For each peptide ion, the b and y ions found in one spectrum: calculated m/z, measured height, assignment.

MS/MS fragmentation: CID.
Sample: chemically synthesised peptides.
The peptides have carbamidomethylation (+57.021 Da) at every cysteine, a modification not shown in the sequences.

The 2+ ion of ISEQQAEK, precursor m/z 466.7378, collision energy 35
147.113 13 y1
201.123 27 b2
276.155 20 y2
302.158 4 y5++
347.193 13 y3
366.680 11 y6++
410.196 13 y7++
458.225 51 b4
475.251 4 y4
586.283 27 b5
603.310 64 y5
732.352 100 y6
786.363 9 b7
819.384 67 y7

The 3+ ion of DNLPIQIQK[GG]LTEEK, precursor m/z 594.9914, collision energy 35
230.077 9 b2
343.161 5 b3
431.237 2 y6++
495.267 2 y7++
506.246 2 y4
551.809 3 y8++
582.822 3 b9++
615.838 2 y9++
619.330 1 y5
672.380 5 y10++
720.906 100 y11++
777.448 10 y12++

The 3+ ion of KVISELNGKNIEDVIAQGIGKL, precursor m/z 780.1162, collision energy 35
244.166 4 y5++
317.218 11 y3
341.255 4 b3
487.324 15 y5
542.311 11 b10++
598.854 15 b11++
615.382 11 y6
628.366 4 y12++
663.375 19 b12++
670.413 7 b6
685.388 7 y13++
686.420 48 y7
720.888 26 b13++
749.435 15 y14++
770.422 19 b14++
784.456 7 b7
799.504 26 y8
826.965 48 b15++
834.968 19 y16++
841.478 7 b8
862.483 22 b16++
891.510 4 y17++
898.572 19 y9
926.512 44 b17++
955.023 22 b18++
956.031 11 y18++
969.573 11 b9
999.547 70 y19++
1011.565 100 b19++
1013.599 19 y10
1040.076 33 b20++
1056.089 19 y20++
1104.123 26 b21++
1105.623 11 y21++
1142.642 15 y11
1255.726 4 y12

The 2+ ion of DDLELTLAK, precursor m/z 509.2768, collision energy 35
147.113 3 y1
218.150 14 y2
231.061 29 b2
331.234 20 y3
344.145 38 b3
394.250 31 y7++
432.282 54 y4
451.763 4 y8++
473.188 48 b4
545.366 97 y5
586.272 29 b5
674.408 100 y6
687.320 14 b6
787.492 71 y7
800.404 8 b7
871.441 16 b8

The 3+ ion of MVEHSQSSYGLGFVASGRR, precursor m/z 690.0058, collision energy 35
231.116 3 b2
249.112 4 b4++
323.193 1 y6++
360.159 2 b3
425.238 3 y8++
481.780 2 y9++
497.218 9 b4
510.291 3 y10++
546.311 4 y5
584.250 8 b5
591.823 7 y11++
610.274 2 b11++
635.339 10 y12++
638.785 2 b12++
645.379 2 y6
678.855 33 y13++
712.308 3 b6
742.884 19 y14++
786.400 100 y15++
799.340 2 b7
840.888 1 b16++
849.469 2 y8
854.929 53 y16++
869.399 2 b17++
919.451 62 y17++
947.449 6 b18++
1106.457 1 b10

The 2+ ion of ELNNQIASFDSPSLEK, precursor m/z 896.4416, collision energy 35
276.155 2 y2
357.177 3 b3
389.239 2 y3
471.220 3 b4
476.271 2 y4
573.324 36 y5
599.278 11 b5
660.356 33 y6
661.335 12 y12++
712.362 19 b6
718.357 2 y13++
775.383 50 y7
783.400 13 b7
831.920 3 y15++
870.432 11 b8
922.452 31 y8
1009.484 81 y9
1017.500 8 b9
1080.521 100 y10
1132.527 10 b10
1193.605 37 y11
1219.559 11 b11
1321.663 6 y12
1403.644 2 b13
1435.706 5 y13
1516.728 3 b14
1549.749 1 y14
1645.770 3 b15

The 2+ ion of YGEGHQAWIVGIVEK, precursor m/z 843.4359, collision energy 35
276.155 7 y2
350.135 2 b3
375.224 28 y3
407.156 2 b4
465.199 1 b8++
488.308 7 y4
507.803 2 y9++
521.741 2 b9++
544.215 35 b5
545.329 61 y5
571.832 2 y10++
599.786 14 b11++
640.362 27 y11++
644.398 52 y6
656.328 11 b12++
668.872 23 y12++
672.274 55 b6
705.862 4 b13++
733.394 15 y13++
743.311 43 b7
757.482 42 y7
761.904 21 y14++
770.383 6 b14++
929.390 37 b8
943.561 68 y8
1014.598 100 y9
1042.474 54 b9
1141.542 65 b10
1142.657 98 y10
1198.564 25 b11
1279.716 9 y11
1311.648 57 b12
1336.737 6 y12
1410.716 33 b13
1539.759 15 b14

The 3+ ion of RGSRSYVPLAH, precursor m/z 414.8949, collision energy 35
156.077 14 y1
227.114 3 y2
229.135 1 b4++
403.717 4 b7++
437.251 2 y4
452.243 1 b8++
508.785 28 b9++
536.319 1 y5
544.295 100 b5

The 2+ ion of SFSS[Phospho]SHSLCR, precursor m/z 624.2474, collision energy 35
235.108 53 b2
322.140 10 b3
335.150 55 y2
336.666 8 y5++
357.118 6 b6++
380.182 8 y6++
400.634 26 b7++
448.234 39 y3
457.176 8 b8++
463.681 24 y7++
489.138 22 b4
507.197 59 y8++
535.266 89 y4
537.192 23 b9++
576.170 60 b5
580.731 100 y9++
672.325 50 y5
713.229 30 b6
759.357 46 y6
800.261 6 b7
913.345 18 b8
926.355 27 y7
1013.387 27 y8
1073.376 13 b9
1160.455 3 y9

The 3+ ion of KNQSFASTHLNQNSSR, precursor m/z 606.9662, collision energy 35
243.145 2 b2
262.151 2 y2
296.146 1 y5++
349.183 2 y3
353.167 2 y6++
371.204 8 b3
409.709 1 y7++
458.236 5 b4
463.226 4 y4
478.239 12 y8++
501.244 10 b9++
528.763 2 y9++
557.786 14 b10++
572.279 11 y10++
591.284 9 y5
614.807 2 b11++
676.341 3 b6
678.836 2 b12++
681.331 16 y12++
705.327 27 y6
724.847 100 y13++
735.858 2 b13++
763.373 2 b7
779.374 1 b14++
788.877 11 y14++
818.411 16 y7
822.890 2 b15++
845.898 1 y15++
864.421 4 b8
955.470 3 y8

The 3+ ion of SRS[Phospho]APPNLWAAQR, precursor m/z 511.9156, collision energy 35
175.119 4 y1
244.140 3 b2
290.118 3 b5++
303.178 8 y2
316.169 26 y5++
338.644 3 b6++
372.711 12 y6++
374.215 41 y3
395.666 11 b7++
411.139 2 b3
429.733 4 y7++
445.252 100 y4
452.208 31 b8++
482.176 5 b4
526.785 11 y9++
545.247 31 b9++
562.304 1 y10++
579.229 3 b5
580.766 19 b10++
616.285 4 b11++
631.331 65 y5
645.803 2 y11++
676.281 3 b6
680.314 6 b12++
723.854 3 y12++
744.415 7 y6
790.324 9 b7
858.458 1 y7
903.408 15 b8